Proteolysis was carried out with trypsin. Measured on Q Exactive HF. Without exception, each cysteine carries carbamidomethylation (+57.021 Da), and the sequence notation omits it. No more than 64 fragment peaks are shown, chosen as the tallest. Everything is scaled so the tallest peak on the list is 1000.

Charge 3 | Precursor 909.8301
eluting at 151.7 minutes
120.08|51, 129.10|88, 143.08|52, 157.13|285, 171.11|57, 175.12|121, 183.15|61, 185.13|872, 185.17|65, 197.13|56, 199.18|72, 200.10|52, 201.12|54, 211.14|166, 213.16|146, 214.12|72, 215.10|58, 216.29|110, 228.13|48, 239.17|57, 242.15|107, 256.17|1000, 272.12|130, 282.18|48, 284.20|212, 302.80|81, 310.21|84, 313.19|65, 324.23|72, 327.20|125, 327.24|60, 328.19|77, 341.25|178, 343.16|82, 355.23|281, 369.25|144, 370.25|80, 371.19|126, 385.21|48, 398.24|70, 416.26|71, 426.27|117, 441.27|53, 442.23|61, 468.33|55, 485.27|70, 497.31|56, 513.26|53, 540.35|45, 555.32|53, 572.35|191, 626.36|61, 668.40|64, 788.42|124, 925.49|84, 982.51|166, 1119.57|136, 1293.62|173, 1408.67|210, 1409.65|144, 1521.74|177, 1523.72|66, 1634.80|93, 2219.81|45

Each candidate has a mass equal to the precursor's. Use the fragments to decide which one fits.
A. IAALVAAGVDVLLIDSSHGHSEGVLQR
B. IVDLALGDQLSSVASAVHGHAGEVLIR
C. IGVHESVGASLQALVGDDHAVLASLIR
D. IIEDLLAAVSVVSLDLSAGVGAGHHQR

A

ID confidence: confident, 99%
Fragment ions: [(143.08, "AA internal"), (157.13, "a2"), (171.11, "VA internal"), (175.12, "y1"), (185.13, "b2"), (185.17, "LV-CO internal"), (200.10, "AAG internal"), (213.16, "LV internal"), (215.10, "VD internal"), (228.13, "AGV internal"), (242.15, "LQ internal"), (256.17, "b3"), (272.12, "GVD internal"), (284.20, "ALV internal"), (328.19, "DVL internal"), (341.25, "a4"), (343.16, "AGVD internal"), (355.23, "AALV internal"), (369.25, "b4"), (371.19, "GVDV internal"), (398.24, "GVLQ internal"), (416.26, "y3"), (441.27, "DVLL internal"), (468.33, "b5"), (555.32, "y5-NH3"), (572.35, "y5"), (788.42, "y7"), (925.49, "y8"), (982.51, "y9"), (1119.57, "y10"), (1293.62, "y12"), (1408.67, "y13"), (1521.74, "y14"), (1634.80, "y15")]